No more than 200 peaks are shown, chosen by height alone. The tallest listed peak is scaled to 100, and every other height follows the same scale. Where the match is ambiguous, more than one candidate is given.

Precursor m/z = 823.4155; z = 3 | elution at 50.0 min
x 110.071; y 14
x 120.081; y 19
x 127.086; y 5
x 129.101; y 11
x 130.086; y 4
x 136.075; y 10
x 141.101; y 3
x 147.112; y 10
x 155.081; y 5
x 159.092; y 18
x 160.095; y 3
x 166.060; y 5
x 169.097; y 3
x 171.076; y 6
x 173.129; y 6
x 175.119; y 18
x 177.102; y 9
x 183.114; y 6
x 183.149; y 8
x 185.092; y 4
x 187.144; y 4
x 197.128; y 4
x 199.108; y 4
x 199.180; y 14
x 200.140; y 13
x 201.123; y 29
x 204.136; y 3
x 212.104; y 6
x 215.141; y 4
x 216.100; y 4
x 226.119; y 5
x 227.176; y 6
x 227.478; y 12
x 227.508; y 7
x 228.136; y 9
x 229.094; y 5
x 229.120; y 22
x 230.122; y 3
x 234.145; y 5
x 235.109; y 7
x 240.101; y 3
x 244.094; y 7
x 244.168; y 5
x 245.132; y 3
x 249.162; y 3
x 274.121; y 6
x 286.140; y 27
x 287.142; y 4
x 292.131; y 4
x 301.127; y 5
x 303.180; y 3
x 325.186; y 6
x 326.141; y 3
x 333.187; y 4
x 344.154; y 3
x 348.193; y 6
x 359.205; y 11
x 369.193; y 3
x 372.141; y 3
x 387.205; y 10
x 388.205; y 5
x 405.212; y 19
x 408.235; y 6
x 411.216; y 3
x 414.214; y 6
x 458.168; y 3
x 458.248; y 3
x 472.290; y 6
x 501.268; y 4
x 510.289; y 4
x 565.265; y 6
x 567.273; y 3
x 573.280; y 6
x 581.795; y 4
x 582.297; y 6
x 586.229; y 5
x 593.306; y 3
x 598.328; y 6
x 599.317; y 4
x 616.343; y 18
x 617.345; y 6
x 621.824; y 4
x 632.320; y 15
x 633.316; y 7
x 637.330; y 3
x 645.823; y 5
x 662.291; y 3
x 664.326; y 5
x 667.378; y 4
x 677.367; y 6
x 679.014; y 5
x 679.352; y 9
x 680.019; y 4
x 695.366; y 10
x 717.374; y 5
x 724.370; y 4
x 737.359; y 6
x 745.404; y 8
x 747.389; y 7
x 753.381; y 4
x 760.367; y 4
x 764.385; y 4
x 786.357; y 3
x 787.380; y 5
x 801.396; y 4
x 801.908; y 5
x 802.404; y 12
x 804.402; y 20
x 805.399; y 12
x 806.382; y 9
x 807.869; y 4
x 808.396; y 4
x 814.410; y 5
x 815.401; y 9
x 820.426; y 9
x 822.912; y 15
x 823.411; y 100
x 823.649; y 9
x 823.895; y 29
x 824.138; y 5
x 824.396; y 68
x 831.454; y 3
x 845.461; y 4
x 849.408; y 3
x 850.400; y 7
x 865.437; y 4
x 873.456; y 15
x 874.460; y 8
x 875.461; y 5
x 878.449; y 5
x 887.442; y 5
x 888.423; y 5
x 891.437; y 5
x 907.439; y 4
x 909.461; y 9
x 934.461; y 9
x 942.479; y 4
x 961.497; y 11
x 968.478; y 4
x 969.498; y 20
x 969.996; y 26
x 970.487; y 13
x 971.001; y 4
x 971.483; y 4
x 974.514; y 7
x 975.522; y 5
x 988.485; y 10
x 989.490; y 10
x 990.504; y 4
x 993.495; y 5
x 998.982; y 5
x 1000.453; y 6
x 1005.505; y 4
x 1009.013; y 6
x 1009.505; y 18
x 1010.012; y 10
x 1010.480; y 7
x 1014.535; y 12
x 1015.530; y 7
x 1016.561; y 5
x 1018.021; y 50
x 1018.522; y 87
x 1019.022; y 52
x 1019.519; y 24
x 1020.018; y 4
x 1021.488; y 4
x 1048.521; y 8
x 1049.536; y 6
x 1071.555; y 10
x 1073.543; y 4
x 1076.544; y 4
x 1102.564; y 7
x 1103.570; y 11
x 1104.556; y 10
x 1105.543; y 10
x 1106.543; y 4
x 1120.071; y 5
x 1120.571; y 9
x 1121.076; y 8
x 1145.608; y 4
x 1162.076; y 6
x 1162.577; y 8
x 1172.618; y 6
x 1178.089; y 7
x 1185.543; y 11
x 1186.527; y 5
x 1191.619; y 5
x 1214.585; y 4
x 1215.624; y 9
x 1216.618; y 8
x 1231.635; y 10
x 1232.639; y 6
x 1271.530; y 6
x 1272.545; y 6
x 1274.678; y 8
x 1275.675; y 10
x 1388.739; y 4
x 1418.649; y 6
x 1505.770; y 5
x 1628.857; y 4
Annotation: y(1) +R (175.119); y(3) +PS (359.205); y(4) +L (472.290); y(5) +C[+57.0215] (632.320); y(6) +I (745.404); y(7) +Q (873.456); y(8) +D (988.485); y(10) +NL (1215.624); y(14)²⁺ (814.410); y(17)²⁺ +PGR (969.498); y(18)²⁺ +P (1018.021); y(20)²⁺ +GF (1120.071); b(2) +LD (229.120); b(3) +G (286.140); b(20)²⁺ (1103.570); y(4)-NH3²⁺ (228.136); y(10)-H2O²⁺ (599.317); y(18)-H2O²⁺ (1009.013); y(18)-NH3²⁺ (1009.505); b(11)-NH3 (1120.571); b(17)-H2O²⁺ (909.461); a(2) (201.123); int IC[+57.0215]L (387.205); int PPGR (408.235); imm. F (120.081); b(2) iso1 (230.122); b(3) iso1 (287.142); int IC[+57.0215]L iso1 (388.205); y(7) iso1 (874.460); y(7) iso2 (875.461); y(17)²⁺ iso1 (969.996); y(8) iso1 (989.490); y(18)-NH3²⁺ iso1 (1010.012); y(18)²⁺ iso1 (1018.522); y(18)²⁺ iso2 (1019.022); y(18)²⁺ iso3 (1019.519); y(10) iso1 (1216.618)
Best hit: LDGFPPGRPSLDNLDQIC[+57.0215]LPSR at M+1 (possible, 60%); alternatively LDGFPPGRPSLDN[+0.9840]LDQIC[+57.0215]LPSR (unlikely, 25%); alternatively something else (unlikely, 15%)
Protein match: Extracellular matrix protein 1 (ECM1, A0ABI0P3X9) | Position in protein: 198-219 | Protein's organism: Bos taurus | Neutral mass: 2467.225 Da (M+1 peak)

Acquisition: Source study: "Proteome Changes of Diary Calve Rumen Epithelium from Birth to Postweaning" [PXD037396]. Taxonomy: Bos taurus. Experimental condition: strain: Holstein; material: rumen epithelium. enzyme=trypsin. Fragmentation: HCD; instrument: Q Exactive HF.